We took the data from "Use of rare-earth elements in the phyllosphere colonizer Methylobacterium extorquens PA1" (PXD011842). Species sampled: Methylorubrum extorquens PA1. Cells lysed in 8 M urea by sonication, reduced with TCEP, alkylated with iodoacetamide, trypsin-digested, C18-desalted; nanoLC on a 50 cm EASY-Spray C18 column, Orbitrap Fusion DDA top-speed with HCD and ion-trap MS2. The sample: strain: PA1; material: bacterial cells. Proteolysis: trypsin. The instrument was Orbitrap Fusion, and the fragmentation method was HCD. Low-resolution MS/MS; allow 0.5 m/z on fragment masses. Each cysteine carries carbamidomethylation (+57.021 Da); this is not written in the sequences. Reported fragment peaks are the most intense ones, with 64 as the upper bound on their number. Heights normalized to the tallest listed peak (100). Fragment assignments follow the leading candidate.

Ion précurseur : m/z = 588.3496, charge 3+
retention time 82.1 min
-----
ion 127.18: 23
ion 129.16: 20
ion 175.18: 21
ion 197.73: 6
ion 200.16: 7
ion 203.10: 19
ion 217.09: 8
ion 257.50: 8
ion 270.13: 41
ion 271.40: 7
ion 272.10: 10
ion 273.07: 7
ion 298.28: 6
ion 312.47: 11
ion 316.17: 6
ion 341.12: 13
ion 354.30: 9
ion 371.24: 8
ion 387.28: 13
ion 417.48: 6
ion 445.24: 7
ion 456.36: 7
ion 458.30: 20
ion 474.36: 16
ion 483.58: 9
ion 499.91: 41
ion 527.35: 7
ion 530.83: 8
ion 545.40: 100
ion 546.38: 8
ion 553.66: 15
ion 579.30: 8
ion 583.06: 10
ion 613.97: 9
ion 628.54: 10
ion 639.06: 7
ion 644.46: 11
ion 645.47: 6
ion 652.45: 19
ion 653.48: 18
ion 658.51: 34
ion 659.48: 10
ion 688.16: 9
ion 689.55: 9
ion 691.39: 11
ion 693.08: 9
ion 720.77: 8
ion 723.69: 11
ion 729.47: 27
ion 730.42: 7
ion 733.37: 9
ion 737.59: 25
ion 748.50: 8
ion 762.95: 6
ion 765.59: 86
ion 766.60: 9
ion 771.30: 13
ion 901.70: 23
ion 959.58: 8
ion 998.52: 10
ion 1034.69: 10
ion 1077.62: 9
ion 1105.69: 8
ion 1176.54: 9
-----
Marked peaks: 545.40 (y5); 765.59 (b6); 270.13 (y2-H2O); 499.91 (y10^2); 658.51 (y6); 729.47 (y7); 737.59 (a6); 175.18 (y1); 458.30 (y4); 652.45 (b5); 553.66 (b10^2); 387.28 (y3); 723.69 (y14-H2O^2); 644.46 (b12-H2O^2); 659.48 (y6+i); 1034.69 (b9); 998.52 (y10); 766.60 (b6+i); 748.50 (b6-NH3); 546.38 (y5+i); 1105.69 (b10); 527.35 (y5-H2O); 730.42 (y7+i); 456.36 (b3)
Peptide call: WLRPVLPGDALSAVIR, probability 99%
Mods: none
Theoretical neutral mass: 1762.0254 Da
Precursor mass error: +0.9 ppm
Share of listed intensity explained: 57%
Bond coverage: 9 of 15
Protein's organism: Methylorubrum extorquens